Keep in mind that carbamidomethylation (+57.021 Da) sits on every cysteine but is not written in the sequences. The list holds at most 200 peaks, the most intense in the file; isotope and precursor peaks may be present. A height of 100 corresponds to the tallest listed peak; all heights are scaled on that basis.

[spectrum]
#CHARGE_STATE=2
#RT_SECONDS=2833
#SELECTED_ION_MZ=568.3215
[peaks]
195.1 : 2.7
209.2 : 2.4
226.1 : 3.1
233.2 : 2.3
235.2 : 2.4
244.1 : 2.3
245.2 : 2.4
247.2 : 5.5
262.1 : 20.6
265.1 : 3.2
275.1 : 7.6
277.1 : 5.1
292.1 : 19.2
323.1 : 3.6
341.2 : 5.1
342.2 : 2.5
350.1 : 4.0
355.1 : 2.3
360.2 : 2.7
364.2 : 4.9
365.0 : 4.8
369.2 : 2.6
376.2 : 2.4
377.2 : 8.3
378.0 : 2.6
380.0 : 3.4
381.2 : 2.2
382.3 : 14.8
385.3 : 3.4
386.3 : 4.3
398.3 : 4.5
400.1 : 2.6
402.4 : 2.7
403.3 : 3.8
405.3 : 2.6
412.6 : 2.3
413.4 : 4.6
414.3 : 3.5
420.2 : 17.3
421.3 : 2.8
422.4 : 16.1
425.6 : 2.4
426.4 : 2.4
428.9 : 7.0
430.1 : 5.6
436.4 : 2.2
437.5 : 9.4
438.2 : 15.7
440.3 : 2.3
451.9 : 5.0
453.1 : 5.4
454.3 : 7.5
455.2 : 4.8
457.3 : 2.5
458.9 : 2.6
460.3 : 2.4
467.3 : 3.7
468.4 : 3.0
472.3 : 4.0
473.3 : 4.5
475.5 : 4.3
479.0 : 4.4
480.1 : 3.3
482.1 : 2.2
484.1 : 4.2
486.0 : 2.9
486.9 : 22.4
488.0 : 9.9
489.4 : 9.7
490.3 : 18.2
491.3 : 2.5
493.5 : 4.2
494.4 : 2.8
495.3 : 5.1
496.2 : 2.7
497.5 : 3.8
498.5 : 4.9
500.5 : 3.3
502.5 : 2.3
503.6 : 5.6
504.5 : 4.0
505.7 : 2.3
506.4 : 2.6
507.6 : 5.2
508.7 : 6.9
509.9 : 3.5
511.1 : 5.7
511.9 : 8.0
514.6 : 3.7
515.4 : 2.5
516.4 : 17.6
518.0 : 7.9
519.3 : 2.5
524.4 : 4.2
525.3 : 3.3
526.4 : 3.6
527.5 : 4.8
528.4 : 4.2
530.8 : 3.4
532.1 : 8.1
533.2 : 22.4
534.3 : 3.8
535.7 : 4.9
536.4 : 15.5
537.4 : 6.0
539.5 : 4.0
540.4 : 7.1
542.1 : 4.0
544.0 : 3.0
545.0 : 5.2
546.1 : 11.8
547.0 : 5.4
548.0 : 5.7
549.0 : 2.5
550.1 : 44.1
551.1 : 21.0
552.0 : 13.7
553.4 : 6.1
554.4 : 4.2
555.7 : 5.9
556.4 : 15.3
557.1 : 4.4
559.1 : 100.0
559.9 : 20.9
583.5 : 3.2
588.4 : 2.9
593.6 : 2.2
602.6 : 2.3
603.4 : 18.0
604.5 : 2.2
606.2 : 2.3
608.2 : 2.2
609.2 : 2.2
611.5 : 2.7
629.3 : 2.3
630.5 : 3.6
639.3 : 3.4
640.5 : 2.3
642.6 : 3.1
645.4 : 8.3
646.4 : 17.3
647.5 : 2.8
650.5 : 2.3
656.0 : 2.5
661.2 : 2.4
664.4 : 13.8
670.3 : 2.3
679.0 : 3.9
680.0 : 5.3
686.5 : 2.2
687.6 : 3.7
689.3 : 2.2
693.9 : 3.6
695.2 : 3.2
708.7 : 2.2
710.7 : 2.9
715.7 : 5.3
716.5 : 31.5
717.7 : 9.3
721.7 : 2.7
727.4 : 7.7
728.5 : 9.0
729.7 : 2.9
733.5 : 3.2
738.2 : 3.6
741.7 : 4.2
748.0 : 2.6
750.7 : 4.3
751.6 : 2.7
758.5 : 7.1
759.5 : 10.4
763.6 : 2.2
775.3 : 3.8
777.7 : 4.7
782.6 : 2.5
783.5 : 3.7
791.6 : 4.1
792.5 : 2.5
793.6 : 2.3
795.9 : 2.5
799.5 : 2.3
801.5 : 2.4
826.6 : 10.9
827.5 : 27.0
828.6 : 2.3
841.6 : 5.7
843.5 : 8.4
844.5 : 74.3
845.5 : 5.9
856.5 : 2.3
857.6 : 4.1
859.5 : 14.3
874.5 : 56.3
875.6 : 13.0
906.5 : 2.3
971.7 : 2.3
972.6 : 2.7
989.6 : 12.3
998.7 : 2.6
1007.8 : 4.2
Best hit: YKQLILDDK
Est. probability: 0.99
Molecular formula: C52H86N12O16
Mass error: -0.0 ppm
Matched intensity: 39%
Protein match: UPF0355 protein SAV0387 (SAV0387, Q99WJ2)
Residues: 88-96
Taxon: Staphylococcus aureus
Precursor neutral mass: 1134.628 Da
Stretches of unproven order: none
Marked peaks: y_2 262.1 | b_2 292.1 | y_3 377.2 | y_3 isotope 378.0 | b_3 420.2 | b_3 isotope 421.3 | y_8(2+) 486.9 | y_4 490.3 | y_4 isotope 491.3 | b_4-NH3 516.4 | b_4 533.2 | b_4 isotope 534.3 | precursor-H2O(2+) 559.1 | y_5 603.4 | y_5 isotope 604.5 | b_5 646.4 | b_5 isotope 647.5 | y_6 716.5 | y_6 isotope 717.7 | b_6 759.5 | y_7-NH3 827.5 | y_7-NH3 isotope 828.6 | y_7 844.5 | y_7 isotope 845.5 | b_7-H2O 856.5 | b_7 874.5 | b_7 isotope 875.6 | b_8 989.6

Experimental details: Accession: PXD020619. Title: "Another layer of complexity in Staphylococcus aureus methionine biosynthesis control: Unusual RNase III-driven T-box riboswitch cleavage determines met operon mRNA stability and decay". Taxonomy: Staphylococcus aureus subsp. aureus str. Newman. Digested with trypsin. Tandem mass spectra were obtained by CID. Fragment tolerance: 0.5 m/z.